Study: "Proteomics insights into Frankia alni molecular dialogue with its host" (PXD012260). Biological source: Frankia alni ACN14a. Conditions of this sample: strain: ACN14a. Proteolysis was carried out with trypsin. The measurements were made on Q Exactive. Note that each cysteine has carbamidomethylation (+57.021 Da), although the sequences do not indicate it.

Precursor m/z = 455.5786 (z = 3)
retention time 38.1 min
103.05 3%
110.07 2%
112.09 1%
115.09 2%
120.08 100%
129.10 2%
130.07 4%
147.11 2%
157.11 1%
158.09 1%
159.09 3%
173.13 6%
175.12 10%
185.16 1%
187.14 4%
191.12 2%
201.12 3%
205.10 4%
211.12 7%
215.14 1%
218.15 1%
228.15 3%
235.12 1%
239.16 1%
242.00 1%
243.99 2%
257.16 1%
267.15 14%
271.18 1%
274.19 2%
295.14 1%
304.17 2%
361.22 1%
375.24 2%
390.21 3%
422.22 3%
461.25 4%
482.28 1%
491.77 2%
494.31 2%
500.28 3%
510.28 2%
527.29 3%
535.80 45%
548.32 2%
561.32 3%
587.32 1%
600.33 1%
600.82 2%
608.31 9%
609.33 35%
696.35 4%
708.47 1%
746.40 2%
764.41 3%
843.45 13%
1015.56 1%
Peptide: FFARPGQWTVR
Conf.: 0.99
PTMs: none | Chemical formula: C65H93N19O14 | Theoretical neutral mass: 1363.7149 Da | Species: Frankia alni | Measured neutral mass: 1363.714 Da | Residues whose order the peaks leave open: G6-Q7
Annotation: 112.09 is Imm-R-NH3, 120.08 is Imm-F, 157.11 is y1-H2O, 158.09 is y1-NH3, 159.09 is Imm-W, 173.13 is internal-TV-CO, 175.12 is y1, 201.12 is internal-TV, 228.15 is internal-AR, 257.16 is y2-NH3, 267.15 is a2, 274.19 is y2, 295.14 is b2, 375.24 is y3, 422.22 is y7++, 491.77 is y8-NH3++, 500.28 is y8++, 527.29 is y9-NH3++, 535.80 is y9++, 561.32 is y4, 600.33 is y10-H2O++, 600.82 is y10-NH3++, 609.33 is y10++, 746.40 is y6, 843.45 is y7